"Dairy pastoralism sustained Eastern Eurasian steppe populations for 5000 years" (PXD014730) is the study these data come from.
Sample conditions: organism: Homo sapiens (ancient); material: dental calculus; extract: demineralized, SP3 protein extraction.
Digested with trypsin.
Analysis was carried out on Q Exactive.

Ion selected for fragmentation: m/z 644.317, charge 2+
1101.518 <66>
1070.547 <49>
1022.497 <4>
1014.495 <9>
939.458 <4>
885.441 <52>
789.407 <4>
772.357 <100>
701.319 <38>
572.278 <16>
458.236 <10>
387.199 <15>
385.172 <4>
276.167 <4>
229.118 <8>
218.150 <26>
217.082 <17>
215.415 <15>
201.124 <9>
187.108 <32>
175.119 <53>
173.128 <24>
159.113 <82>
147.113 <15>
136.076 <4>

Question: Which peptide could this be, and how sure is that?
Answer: SVSELAENAPDR
Conf.: 99%
Runners-up: -

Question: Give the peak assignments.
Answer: 159.113 = a2+; 175.119 = y1+; 187.108 = b2+; 217.082 = int SE; 385.172 = b4-H2O+; 387.199 = y3+; 458.236 = y4+; 572.278 = y5+; 701.319 = y6+; 772.357 = y7+; 885.441 = y8+; 1014.495 = y9+; 1101.518 = y10+

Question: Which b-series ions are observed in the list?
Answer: b2.